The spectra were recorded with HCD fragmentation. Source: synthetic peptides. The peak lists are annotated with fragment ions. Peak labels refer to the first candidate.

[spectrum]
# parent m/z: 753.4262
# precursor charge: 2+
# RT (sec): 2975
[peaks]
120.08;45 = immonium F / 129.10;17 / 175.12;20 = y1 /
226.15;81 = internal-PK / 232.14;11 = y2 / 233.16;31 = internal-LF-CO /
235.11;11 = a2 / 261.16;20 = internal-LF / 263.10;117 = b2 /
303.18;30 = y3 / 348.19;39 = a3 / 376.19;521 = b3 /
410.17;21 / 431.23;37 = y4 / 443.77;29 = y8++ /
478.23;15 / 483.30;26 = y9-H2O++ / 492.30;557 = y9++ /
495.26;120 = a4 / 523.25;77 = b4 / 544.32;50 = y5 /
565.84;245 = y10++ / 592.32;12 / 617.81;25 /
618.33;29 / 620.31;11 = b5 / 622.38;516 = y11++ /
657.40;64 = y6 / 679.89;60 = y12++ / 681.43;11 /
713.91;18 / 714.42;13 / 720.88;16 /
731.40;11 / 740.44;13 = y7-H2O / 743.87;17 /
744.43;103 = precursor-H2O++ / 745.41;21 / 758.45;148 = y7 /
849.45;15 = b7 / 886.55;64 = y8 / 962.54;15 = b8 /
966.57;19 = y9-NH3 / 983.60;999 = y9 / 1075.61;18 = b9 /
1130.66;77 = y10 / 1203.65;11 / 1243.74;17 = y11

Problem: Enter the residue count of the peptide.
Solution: The peptide is 13 residues long.

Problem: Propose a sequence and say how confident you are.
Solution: FDLFPKTLLQAGR (secure)

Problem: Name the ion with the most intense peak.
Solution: m/z 983.60 is due to y9, that is, the last 9 residues (PKTLLQAGR), charge 1+.